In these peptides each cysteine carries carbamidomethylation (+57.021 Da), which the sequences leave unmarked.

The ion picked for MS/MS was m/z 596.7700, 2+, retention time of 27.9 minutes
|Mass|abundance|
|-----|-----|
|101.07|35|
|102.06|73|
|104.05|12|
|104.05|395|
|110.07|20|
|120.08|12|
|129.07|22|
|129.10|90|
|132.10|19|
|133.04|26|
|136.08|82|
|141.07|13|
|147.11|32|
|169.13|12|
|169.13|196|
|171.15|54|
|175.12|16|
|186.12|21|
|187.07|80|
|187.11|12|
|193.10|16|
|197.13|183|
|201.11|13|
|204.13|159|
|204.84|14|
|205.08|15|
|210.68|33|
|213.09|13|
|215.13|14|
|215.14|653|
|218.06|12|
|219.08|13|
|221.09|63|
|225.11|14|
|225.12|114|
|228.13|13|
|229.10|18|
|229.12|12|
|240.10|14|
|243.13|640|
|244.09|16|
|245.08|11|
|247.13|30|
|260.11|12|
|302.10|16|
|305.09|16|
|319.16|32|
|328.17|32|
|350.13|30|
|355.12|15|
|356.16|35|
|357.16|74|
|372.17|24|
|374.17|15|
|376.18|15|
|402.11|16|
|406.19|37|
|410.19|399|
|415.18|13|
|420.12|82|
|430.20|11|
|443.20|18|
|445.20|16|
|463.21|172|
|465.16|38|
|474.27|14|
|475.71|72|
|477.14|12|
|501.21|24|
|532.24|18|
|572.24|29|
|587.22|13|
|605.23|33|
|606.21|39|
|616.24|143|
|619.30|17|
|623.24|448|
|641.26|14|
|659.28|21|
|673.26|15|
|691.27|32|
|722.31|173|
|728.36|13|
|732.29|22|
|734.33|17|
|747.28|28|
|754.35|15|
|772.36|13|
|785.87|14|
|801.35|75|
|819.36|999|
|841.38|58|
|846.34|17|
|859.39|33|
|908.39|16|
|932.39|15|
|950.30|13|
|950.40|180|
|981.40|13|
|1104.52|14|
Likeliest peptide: ELMPVCGSDGK
How sure: 99%
Theoretical neutral mass: 1191.5264 Da
Matched intensity: 81%
Backbone bonds with an ion: 9 of 10
Source protein: Neurogenic locus notch homolog protein 1-like isoform X1 (LOC116305499, A0A6P8IW82)
Order taken from the database: E1-L2
Labelled peaks:
ion	m/z
y8+	819.36
a2+	215.14
b2+	243.13
y6+	623.24
y8++	410.19
imm(M)	104.05
internal PV-CO	169.13
internal PV	197.13
y9+	950.40
y7+	722.31
y5+	463.21
y2+	204.13
internal PVCGSD	616.24
b2-H2O+	225.12
y1-H2O+	129.10
internal CGSD	420.12
y8-H2O+	801.35
internal PVC	357.16
a1+	102.06
y9++	475.71
y6-NH3+	606.21
y4+	406.19
b3-H2O+	356.16
y6-H2O+	605.23
y1+	147.11
internal MPV	328.17
y3+	319.16
imm(C(cam))	133.04
internal PVCGS	501.21
y2-H2O+	186.12
internal MP	229.10
y5-H2O+	445.20
internal CGS	305.09
b3+	374.17
y9-H2O+	932.39
internal MP-CO	201.11
internal VC	260.11
y2-NH3+	187.11
internal CG	218.06

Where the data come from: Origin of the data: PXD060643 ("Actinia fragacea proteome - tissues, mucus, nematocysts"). The biological material was derived from Actinia fragacea. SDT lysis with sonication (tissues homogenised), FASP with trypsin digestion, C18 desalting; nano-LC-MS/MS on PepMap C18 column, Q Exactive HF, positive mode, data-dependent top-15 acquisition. Conditions of this sample: extract: SDT buffer protein extract, trypsin digest. Digestion was done with trypsin. Tandem mass spectra were obtained on Q Exactive HF by means of HCD fragmentation.